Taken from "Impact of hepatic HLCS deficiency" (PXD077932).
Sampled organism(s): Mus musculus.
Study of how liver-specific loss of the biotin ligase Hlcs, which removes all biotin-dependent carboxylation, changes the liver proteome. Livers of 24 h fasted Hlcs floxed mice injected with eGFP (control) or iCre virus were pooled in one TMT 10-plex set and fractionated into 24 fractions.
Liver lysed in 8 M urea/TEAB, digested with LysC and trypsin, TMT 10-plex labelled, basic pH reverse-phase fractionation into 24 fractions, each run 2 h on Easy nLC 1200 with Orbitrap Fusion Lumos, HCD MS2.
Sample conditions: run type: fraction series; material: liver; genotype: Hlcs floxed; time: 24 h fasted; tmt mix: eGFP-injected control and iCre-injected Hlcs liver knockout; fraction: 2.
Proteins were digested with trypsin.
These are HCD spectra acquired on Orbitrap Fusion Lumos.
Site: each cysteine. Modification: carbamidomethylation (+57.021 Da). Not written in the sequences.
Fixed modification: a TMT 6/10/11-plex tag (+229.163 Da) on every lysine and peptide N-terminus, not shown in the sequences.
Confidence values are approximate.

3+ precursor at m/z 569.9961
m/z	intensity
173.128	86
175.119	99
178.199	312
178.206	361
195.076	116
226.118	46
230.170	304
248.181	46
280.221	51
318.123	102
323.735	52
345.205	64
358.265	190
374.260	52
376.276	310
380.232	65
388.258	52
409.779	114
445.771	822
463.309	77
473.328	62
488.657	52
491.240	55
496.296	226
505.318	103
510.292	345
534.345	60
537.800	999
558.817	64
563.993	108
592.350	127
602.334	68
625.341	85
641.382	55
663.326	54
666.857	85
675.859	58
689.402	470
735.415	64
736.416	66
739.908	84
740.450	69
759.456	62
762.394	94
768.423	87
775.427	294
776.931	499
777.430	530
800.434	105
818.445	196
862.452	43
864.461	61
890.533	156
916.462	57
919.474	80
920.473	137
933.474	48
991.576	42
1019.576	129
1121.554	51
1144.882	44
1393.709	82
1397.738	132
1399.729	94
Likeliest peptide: KSTDEPSEK (prob. 0.99)
Modified residues: only the fixed ones | Share of listed intensity explained: 40% | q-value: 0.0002 | Protein match: Fructose-1,6-bisphosphatase 1 (Fbp1, Q9QXD6) | Residues: 143-151 | Organism: Mus musculus | Order not shown by the fragments: S2-T3
Peak labels:
230.170	intact tag
345.205	y_4++
358.265	y_1-H2O
376.276	y_1
388.258	b_3++
445.771	b_4++
505.318	y_2
510.292	b_5++
558.817	b_6++
563.993	precursor-H2O+++
592.350	y_3
602.334	b_7++
666.857	b_8++
689.402	y_4
800.434	y_5-H2O
818.445	y_5
890.533	b_4
933.474	y_6
991.576	a_5
1019.576	b_5
1121.554	y_8